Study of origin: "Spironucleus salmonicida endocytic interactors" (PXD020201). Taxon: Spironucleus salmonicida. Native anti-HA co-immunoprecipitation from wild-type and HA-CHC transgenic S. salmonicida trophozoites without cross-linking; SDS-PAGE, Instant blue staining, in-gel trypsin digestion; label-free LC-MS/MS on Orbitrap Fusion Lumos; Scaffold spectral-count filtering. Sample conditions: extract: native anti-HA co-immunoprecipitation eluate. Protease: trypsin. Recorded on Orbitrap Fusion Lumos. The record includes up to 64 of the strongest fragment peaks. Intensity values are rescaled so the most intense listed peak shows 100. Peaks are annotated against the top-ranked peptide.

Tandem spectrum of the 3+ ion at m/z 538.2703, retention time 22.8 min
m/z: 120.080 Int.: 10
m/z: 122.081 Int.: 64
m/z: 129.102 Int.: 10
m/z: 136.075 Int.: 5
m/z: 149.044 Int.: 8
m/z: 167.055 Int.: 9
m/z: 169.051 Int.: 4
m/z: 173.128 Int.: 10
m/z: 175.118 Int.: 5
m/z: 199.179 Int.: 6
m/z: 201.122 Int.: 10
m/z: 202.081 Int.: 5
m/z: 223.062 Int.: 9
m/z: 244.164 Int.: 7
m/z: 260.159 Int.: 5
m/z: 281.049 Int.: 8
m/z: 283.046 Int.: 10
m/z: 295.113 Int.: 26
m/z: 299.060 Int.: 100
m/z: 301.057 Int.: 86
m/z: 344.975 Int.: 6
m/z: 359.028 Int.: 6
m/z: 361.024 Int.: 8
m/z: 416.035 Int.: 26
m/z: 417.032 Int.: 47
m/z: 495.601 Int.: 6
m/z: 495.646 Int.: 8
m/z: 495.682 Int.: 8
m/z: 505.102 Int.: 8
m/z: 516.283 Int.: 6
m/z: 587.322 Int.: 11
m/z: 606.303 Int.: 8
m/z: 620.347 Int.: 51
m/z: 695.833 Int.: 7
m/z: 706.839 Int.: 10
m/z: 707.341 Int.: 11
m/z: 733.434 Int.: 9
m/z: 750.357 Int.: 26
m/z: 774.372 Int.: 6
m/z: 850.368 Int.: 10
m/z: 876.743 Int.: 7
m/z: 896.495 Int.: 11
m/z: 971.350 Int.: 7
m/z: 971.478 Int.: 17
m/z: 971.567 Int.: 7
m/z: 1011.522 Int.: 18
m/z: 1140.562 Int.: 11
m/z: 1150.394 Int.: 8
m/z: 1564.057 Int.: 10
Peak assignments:
ion	m/z
y2+ +PK	244.164
y5+ +GYR	620.347
y6+ +L	733.434
y7+ +Y	896.495
y8+ +D	1011.522
y9+ +E	1140.562
y10++ +A	606.303
y12++ +SN	706.839
y13++ +S	750.357
b2+ +LS	201.122
y1-H2O+	129.102
a2+	173.128
a3+	260.159
Y immonium	136.075
y12++ iso1	707.341
Proposed peptides:
  LSSNAEDYLGYRPK [confident]
Modified residues: none; Monoisotopic mass: 1611.7893 Da; Bonds covered: 9 of 13; Neutral mass: 1611.789 Da; Order not shown by the fragments: S3-N4, G10-R12, P13-K14